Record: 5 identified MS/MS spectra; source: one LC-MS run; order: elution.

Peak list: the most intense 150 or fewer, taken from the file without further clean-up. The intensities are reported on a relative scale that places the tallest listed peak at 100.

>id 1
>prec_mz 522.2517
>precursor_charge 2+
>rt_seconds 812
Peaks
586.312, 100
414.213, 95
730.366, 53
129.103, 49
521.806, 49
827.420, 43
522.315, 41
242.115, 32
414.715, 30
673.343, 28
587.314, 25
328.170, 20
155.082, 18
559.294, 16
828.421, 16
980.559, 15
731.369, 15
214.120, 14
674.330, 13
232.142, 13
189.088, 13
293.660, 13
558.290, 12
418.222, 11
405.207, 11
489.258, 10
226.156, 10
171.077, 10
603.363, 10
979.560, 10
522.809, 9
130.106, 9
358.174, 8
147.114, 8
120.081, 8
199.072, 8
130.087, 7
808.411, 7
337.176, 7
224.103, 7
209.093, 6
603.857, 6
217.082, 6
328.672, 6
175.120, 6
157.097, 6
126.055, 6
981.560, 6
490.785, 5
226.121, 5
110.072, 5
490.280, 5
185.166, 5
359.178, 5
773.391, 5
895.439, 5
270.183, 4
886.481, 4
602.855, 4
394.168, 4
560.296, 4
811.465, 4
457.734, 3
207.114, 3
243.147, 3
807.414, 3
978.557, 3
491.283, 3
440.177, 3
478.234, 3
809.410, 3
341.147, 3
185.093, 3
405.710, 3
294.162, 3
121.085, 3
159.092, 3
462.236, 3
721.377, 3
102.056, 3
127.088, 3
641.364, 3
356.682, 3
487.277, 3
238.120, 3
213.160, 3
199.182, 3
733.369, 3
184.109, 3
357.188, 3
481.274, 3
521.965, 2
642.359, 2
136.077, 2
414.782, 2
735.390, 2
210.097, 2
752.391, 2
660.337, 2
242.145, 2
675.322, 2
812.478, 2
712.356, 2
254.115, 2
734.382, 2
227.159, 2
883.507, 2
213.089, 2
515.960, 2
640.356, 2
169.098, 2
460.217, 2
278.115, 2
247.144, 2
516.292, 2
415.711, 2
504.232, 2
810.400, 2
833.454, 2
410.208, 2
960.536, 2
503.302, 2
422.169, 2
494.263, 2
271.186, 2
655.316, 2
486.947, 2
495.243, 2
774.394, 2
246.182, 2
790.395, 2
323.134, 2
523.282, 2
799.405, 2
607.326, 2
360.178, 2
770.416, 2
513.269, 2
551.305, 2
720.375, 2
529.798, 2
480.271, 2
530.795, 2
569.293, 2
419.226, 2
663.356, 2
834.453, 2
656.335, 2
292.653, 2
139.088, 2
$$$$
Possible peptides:
1) ESPGSPAWGR: 0.99
Backbone bonds with an ion: 9 of 9
Protein's organism: Acididesulfobacillus acetoxydans
Ions assigned:
ion	m/z
y1	175.120
y2	232.142
y3	418.222
y4	489.258
y5	586.312
y5^2	293.660
y6	673.343
y6^2	337.176
y7	730.366
y8	827.420
y8^2	414.213
y9^2	457.734
b2	217.082
y6-18^2	328.170
y7-18	712.356
y7-18^2	356.682
y8-17	810.400
y8-18^2	405.207
b2-18	199.072
b5-18	440.177
a1	102.056
a2	189.088
int(PG-28)	127.088
int(PG)	155.082
int(SP-28)	157.097
int(PA)	169.098
int(SP)	185.093
int(SPG-18)	224.103
int(SPG)	242.115
int(PGSPA)	410.208
imm W	159.092
y5^2 isotope	294.162
y6-18^2 isotope	328.672
y8-18^2 isotope	405.710
y8^2 isotope	414.715
y3 isotope	419.226
y5 isotope	587.314
y7 isotope	731.369
y8 isotope	828.421
Probably mixed in: NKDPKPLQHWAVK, 3+, precursor 520.96. Ions: y1 147.114, b2 243.147, y2 246.182, b3 358.174, y4 503.302, y5 640.356, y8 978.557

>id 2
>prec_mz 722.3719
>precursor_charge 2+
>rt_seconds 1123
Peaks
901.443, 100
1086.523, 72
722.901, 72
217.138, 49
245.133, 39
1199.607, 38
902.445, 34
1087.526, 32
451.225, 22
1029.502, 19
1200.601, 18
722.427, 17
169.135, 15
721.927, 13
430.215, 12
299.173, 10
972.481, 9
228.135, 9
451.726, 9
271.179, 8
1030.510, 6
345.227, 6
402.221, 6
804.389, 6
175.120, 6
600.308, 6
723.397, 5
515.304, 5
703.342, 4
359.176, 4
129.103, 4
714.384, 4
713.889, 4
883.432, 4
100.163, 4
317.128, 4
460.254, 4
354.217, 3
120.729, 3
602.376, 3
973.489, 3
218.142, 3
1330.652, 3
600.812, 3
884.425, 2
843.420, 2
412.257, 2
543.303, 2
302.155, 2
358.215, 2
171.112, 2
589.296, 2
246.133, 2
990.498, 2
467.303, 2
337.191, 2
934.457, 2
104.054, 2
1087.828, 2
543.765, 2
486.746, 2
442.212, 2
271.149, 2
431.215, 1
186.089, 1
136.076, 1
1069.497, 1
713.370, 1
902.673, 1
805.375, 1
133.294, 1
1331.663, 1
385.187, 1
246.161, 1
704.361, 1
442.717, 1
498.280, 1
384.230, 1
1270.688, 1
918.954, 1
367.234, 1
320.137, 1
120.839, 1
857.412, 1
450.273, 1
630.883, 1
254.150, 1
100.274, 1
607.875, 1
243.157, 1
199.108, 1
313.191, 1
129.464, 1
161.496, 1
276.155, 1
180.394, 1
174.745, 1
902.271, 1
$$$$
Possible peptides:
1) IMIGGAPTNEDVAR: 0.99
Backbone bonds with an ion: 12 of 13
Protein's organism: Acididesulfobacillus acetoxydans
Ions assigned:
ion	m/z
y1	175.120
y3	345.227
y4	460.254
y5	589.296
y6	703.342
y7	804.389
y8	901.443
y8^2	451.225
y9	972.481
y9^2	486.746
y10	1029.502
y11	1086.523
y11^2	543.765
y12	1199.607
y12^2	600.308
y13	1330.652
b2	245.133
b3	358.215
b6	543.303
y8-18	883.432
y11-17	1069.497
a2	217.138
a6	515.304
p-18^2	713.370
int(IG)	171.112
int(GGA)	186.089
int(PT)	199.108
int(IGG)	228.135
int(IGGA)	299.173
int(MIG)	302.155
int(MIGG)	359.176
imm M	104.054
a2 isotope	218.142
y8^2 isotope	451.726
y12^2 isotope	600.812
y8 isotope	902.445
y9 isotope	973.489
y10 isotope	1030.510
y11 isotope	1087.526
y12 isotope	1200.601
y13 isotope	1331.663

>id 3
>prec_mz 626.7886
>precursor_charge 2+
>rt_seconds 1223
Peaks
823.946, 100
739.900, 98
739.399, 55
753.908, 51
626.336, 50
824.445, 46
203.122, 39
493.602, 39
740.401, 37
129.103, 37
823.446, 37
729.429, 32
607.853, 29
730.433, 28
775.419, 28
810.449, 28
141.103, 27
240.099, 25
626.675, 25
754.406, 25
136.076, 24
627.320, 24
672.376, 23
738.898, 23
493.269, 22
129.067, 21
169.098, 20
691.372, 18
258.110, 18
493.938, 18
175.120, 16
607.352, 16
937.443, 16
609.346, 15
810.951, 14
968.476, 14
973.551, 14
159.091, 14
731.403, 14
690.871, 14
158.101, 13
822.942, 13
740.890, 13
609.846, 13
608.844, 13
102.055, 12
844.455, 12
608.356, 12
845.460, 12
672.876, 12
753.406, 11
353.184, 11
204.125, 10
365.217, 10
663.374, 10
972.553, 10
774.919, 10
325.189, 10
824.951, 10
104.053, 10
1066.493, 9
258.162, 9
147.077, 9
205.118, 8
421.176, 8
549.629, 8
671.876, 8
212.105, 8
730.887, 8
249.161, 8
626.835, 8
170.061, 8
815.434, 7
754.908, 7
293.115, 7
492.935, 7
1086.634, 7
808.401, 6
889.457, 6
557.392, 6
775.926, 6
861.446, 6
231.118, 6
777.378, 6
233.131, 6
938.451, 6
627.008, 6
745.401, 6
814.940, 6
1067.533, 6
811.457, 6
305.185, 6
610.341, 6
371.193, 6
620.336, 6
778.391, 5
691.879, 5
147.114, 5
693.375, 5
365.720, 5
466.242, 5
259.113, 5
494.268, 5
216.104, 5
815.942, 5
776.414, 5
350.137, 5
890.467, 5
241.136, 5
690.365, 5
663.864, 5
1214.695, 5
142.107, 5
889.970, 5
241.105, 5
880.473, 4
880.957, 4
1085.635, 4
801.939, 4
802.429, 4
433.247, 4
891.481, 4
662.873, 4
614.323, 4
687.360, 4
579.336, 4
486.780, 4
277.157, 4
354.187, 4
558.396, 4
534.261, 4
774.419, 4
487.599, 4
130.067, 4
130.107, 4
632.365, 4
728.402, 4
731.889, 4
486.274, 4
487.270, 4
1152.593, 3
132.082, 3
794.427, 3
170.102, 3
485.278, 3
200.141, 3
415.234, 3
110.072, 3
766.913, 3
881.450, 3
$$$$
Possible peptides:
1) WEEDNLYQR: 0.90
Backbone bonds with an ion: 7 of 8
Protein's organism: Acididesulfobacillus acetoxydans
Ions assigned:
ion	m/z
y1	175.120
y3	466.242
y4	579.336
y5	693.375
y6	808.401
y7	937.443
y8	1066.493
imm E	102.055
imm Y	136.076
imm W	159.091
y7 isotope	938.451

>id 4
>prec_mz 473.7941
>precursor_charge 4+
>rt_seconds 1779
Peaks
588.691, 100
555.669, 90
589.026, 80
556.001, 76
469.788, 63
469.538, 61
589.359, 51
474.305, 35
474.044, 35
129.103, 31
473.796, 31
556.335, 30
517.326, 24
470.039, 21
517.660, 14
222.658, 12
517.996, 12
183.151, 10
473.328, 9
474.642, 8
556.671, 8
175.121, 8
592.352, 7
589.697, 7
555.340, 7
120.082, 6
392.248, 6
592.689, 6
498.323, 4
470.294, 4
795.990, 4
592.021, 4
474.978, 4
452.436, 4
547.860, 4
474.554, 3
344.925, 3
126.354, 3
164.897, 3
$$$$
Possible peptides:
1) KVDELGRVVLPIELRR: 0.99
Backbone bonds with an ion: 8 of 15
Protein's organism: Acididesulfobacillus acetoxydans
Ions assigned:
ion	m/z
y1	175.121
y3^2	222.658
y6^2	392.248
y8^2	498.323
y9^2	547.860
y13^3	517.326
y14^3	555.669
y15^3	588.691
b10^2	555.340
p-17^4	469.538
p^4	473.796
p-17^4 isotope	469.788
p-17^4 2nd isotope	470.039
p^4 isotope	474.044
y13^3 isotope	517.660
y13^3 2nd isotope	517.996
y14^3 isotope	556.001
y14^3 2nd isotope	556.335
y14^3 3rd isotope	556.671
y15^3 isotope	589.026
y15^3 2nd isotope	589.359
y15^3 3rd isotope	589.697

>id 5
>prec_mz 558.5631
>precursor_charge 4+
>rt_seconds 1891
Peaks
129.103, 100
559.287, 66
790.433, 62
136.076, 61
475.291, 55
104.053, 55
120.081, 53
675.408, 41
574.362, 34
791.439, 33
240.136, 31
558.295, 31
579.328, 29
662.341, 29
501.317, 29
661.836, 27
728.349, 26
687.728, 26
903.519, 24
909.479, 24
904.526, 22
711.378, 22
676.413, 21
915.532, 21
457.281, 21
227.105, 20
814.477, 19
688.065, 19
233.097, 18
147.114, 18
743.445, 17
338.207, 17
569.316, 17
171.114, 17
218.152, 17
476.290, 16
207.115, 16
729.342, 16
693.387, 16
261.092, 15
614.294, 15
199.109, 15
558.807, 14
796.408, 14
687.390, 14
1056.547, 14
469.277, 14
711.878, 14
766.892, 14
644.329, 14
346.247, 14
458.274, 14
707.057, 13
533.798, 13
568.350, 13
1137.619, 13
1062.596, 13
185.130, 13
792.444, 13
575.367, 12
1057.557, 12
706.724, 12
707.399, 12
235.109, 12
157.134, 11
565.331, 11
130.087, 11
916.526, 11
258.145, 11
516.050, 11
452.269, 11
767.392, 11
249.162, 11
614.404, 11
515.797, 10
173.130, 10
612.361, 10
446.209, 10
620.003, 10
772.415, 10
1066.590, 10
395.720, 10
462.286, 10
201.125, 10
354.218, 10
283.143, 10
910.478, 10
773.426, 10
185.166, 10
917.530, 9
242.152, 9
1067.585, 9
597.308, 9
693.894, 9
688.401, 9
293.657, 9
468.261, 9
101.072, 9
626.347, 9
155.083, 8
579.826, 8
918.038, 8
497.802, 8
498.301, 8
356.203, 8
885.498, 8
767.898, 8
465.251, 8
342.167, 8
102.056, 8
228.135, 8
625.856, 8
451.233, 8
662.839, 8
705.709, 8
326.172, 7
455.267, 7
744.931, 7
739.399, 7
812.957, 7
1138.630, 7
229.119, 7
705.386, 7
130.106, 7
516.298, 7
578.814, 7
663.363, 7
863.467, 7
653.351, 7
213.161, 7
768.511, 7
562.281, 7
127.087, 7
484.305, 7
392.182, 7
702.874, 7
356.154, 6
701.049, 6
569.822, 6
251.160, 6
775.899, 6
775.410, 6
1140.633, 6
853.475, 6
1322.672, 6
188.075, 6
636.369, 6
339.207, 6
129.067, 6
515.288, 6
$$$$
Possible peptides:
1) IGALARPDDIFFTAELPKTR: 0.99
Backbone bonds with an ion: 11 of 19
Protein's organism: Acididesulfobacillus acetoxydans
Ions assigned:
ion	m/z
y4	501.317
y4^2	251.160
y5	614.404
y6	743.445
y7	814.477
y8	915.532
y8^2	458.274
y9	1062.596
y16^3	626.347
y19^3	706.724
b2	171.114
b3	242.152
b9	909.479
imm E	102.056
imm F	120.081
y19^3 isotope	707.057
b9 isotope	910.478

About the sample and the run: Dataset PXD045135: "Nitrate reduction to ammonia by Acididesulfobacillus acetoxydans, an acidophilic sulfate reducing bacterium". Sample: Acididesulfobacillus acetoxydans. Sample conditions: strain: DSM 29876; material: cells; medium: anoxic basal medium with glycerol and yeast extract; time: mid-exponential phase; treatment: sulfate as electron acceptor (20 mM sulfate). Digestion protease: trypsin. Instrument and fragmentation method: Orbitrap Exploris 480, HCD.